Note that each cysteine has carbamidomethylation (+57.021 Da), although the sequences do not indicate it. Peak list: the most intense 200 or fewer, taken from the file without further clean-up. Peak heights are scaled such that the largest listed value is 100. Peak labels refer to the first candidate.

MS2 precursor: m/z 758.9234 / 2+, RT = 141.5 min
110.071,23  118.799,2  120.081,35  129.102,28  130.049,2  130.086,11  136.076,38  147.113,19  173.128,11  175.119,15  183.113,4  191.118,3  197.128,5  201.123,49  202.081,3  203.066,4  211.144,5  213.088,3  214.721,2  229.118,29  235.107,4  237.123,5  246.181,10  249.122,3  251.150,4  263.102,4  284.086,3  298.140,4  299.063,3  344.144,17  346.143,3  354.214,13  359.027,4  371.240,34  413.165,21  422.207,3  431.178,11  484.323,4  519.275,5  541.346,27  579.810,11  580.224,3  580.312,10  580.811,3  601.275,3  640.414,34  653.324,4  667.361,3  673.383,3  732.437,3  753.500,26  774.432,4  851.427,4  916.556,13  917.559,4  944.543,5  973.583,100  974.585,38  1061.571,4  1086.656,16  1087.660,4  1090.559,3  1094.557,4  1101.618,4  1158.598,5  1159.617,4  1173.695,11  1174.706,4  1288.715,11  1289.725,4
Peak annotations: 175.119 = y1; 371.240 = y3; 484.323 = y4; 541.346 = y5; 640.414 = y6; 753.500 = y7; 916.556 = y8; 973.583 = y9; 1086.656 = y10; 1173.695 = y11; 1288.715 = y12; 229.118 = b2; 344.144 = b3; 431.178 = b4; 601.275 = b6; 354.214 = y3-NH3; 413.165 = b4-H2O; 201.123 = a2; 197.128 = internal PV; 203.066 = internal DS; 211.144 = internal IP; 136.076 = imm. Y; 917.559 = y8+i; 974.585 = y9+i; 1087.660 = y10+i; 1174.706 = y11+i; 1289.725 = y12+i
Possible peptides:
- DLDSIGYIVGIPVR: almost certain, 99%
Formula: C69H113N17O21
Theoretical neutral mass: 1515.8297 Da
Precursor neutral mass: 1515.832 Da
Order taken from the database: D1-L2, P12-V13

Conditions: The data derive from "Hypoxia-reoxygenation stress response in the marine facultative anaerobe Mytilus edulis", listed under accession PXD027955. Source organism: Mytilus edulis. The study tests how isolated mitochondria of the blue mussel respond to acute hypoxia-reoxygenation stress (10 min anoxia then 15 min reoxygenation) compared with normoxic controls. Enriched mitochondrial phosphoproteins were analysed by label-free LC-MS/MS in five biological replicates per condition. The sample: material: digestive gland mitochondria; extract: phosphoprotein enrichment; treatment: hypoxia-reoxygenation (10 min anoxia, 15 min reoxygenation). Enzyme used for proteolysis: trypsin. The mass spectrometer used for acquisition was Q Exactive.